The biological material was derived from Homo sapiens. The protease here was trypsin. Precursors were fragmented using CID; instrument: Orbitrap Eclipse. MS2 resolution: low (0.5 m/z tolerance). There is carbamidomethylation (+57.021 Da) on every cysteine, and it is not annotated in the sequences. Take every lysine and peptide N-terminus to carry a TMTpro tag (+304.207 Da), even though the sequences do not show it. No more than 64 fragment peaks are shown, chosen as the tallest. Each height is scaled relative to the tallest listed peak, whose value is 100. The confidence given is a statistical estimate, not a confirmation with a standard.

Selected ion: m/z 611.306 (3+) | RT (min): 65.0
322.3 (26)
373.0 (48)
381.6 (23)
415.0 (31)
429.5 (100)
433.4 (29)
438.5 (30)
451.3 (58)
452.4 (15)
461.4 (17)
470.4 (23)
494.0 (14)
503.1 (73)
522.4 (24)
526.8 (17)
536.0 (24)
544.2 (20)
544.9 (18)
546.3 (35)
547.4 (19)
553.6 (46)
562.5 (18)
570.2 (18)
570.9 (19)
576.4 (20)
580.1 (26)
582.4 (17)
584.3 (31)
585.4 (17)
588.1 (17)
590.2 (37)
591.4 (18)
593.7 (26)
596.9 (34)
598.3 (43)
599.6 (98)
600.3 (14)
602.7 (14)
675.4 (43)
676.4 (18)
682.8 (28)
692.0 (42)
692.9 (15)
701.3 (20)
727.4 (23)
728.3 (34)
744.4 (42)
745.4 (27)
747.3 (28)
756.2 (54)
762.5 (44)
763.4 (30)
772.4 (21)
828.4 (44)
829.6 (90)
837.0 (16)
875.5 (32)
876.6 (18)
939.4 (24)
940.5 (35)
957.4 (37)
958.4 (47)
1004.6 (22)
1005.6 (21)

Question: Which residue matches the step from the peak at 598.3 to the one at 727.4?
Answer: The peaks are 129.1 apart, matching glutamate (E) with residue mass 129.0.

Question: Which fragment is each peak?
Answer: {"y2": 322.3, "y3": 451.3, "y4": 598.3, "y5": 727.4, "y6": 828.4, "y6 2+": 415.0, "y7": 957.4, "y8 2+": 536.0, "b2": 546.3, "b3": 675.4, "b4": 762.5, "b5": 875.5, "b6": 1004.6, "b6 2+": 503.1, "b7 2+": 553.6, "b10 2+": 756.2, "b11 2+": 829.6, "y7-H2O": 939.4, "b4-H2O": 744.4, "y3 M+1": 452.4, "b3 M+1": 676.4, "b5 M+1": 876.6}

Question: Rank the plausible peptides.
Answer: QIESLETEM(+15.99)EFR - 99%

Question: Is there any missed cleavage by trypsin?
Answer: No, none.

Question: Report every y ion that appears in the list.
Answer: y2, y3, y4, y5, y6, y7 and y8.